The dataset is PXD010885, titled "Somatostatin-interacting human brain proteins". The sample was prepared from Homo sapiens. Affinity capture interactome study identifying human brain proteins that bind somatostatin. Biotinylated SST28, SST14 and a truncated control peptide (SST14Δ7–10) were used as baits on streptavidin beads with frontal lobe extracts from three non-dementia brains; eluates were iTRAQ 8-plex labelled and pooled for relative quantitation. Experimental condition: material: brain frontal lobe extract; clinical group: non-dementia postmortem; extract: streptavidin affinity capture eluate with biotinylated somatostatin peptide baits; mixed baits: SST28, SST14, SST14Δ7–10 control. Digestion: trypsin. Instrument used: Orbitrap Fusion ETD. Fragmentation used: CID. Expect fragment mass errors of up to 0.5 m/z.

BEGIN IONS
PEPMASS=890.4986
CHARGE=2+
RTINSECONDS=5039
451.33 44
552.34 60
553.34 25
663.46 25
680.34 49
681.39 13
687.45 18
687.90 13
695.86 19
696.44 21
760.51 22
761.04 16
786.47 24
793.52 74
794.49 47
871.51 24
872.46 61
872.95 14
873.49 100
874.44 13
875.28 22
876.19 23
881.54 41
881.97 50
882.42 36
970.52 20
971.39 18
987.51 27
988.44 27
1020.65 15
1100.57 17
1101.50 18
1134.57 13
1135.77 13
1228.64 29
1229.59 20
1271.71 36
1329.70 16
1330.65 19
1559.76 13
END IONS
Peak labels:
- 451.33: y1
- 552.34: y2
- 553.34: y2 M+1
- 663.46: y3-NH3
- 680.34: y3
- 681.39: y3 M+1
- 695.86: y9^2
- 760.51: y10^2 or b6
- 793.52: y4
- 794.49: y4 M+1
- 881.97: prec-H2O^2
- 970.52: b8-NH3
- 987.51: b8
- 1020.65: y6
- 1100.57: b9
- 1134.57: y7
- 1228.64: b10
- 1229.59: b10 M+1
- 1329.70: b11
Sequence: FLEQQNQVLQTK(+304.21) (99%)
Modifications: an iTRAQ 8-plex tag on K12; Elemental formula: C72[13C]7H130N21[15N]O24; Backbone bonds with an ion: 7 of 11; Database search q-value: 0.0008; Measured neutral mass: 1778.983 Da; Order not shown by the fragments: F1-E3, Q7-V8